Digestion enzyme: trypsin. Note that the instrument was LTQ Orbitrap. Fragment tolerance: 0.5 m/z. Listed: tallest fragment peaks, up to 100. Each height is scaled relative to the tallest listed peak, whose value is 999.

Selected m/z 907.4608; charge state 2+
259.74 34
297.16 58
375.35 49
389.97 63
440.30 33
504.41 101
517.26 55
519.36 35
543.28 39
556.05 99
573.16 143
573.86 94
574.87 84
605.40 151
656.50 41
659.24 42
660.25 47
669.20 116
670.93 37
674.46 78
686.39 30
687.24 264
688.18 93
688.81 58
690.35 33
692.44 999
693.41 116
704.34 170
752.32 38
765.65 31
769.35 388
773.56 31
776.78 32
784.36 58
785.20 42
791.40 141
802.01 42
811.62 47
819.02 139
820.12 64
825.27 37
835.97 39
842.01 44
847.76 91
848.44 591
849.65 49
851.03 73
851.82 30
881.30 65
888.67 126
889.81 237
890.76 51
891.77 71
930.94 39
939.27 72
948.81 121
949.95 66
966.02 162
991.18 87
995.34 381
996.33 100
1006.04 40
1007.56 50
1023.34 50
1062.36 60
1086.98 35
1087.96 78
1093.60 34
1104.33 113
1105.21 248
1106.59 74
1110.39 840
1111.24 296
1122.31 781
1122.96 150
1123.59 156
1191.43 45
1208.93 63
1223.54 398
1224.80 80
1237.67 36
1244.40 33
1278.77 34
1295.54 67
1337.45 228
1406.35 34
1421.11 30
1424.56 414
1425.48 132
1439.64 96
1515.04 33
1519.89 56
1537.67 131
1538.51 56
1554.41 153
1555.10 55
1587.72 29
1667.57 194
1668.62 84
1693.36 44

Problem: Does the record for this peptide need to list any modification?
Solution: Nope.

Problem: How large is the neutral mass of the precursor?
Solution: 1812.907 Da [(m/z − 1.00728) × 2].

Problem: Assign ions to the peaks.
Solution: 504.41 is y4; 605.40 is y5 +T; 692.44 is y6 +S; 848.44 is y8 +GV; 995.34 is y9 +F; 1110.39 is y10 +D; 556.05 is y10++; 1223.54 is y11 +L; 1337.45 is y12 +N; 669.20 is y12++; 1424.56 is y13 +S; 1537.67 is y14 +I; 769.35 is y14++; 851.03 is y15++ +Y; 389.97 is b3 +LYI; 704.34 is b6 +SNL; 819.02 is b7 +D; 1023.34 is b9 +FG; 1122.31 is b10 +V; 1439.64 is b13 +STE; 1554.41 is b14 +D; 1667.57 is b15 +I; 573.16 is b5-H2O; 686.39 is b6-H2O; 687.24 is b6-NH3; 1104.33 is b10-H2O; 1191.43 is b11-H2O; 791.40 is y7 or a7; 688.18 is b6-NH3 isotope; 693.41 is y6 isotope; 820.12 is b7 isotope; 996.33 is y9 isotope; 1111.24 is y10 isotope; 1425.48 is y13 isotope; 1538.51 is y14 isotope; 1668.62 is b15 isotope

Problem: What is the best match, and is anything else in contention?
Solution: LYISNLDFGVSTEDIK (99%)